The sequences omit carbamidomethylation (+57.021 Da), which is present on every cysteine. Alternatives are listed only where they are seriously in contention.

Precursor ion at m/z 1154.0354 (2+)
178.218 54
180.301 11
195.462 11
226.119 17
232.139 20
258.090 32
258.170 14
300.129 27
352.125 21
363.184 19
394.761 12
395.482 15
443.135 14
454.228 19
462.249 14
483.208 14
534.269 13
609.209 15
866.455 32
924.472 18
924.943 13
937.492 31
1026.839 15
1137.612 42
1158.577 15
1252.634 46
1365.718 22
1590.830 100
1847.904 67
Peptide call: NGAGCPCPQLDSLAGSFLVMGR [secure, 99%]
Modified residues: only the fixed ones; Mass error: -1.9 ppm; Bond coverage: 11 of 21; From protein: Secreted frizzled-related protein 5 (SFRP5, Q5T4F7); Protein positions: 249-270; Protein's organism: Homo sapiens; Precursor neutral mass: 2306.056 Da; Residues whose order the peaks leave open: N1-G4, P6-C7, P8-Q9, S12-L13, G15-L18, G21-R22
Ion assignments:
178.218 54 unknown
180.301 11 unknown
195.462 11 unknown
226.119 17 int. PQ
232.139 20 y(2)
258.090 32 int. CP
258.170 14 unknown
300.129 27 b(4)
352.125 21 unknown
363.184 19 y(3)
394.761 12 unknown
395.482 15 unknown
443.135 14 b(5)-NH3
454.228 19 int. PQLD
462.249 14 y(4)
483.208 14 unknown
534.269 13 unknown
609.209 15 unknown
866.455 32 y(8)
924.472 18 unknown
924.943 13 unknown
937.492 31 y(9)
1026.839 15 unknown
1137.612 42 y(11)
1158.577 15 unknown
1252.634 46 y(12)
1365.718 22 y(13)
1590.830 100 y(15)
1847.904 67 y(17)

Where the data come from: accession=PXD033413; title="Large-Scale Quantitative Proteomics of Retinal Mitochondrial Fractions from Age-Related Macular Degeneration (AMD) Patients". Sample organism: Homo sapiens. The sample: material: retinal pigment epithelium, organelle-enriched fraction; clinical group: no AMD (Minnesota Grading System stage 1). Digested with trypsin. Data acquired on Orbitrap Fusion Lumos.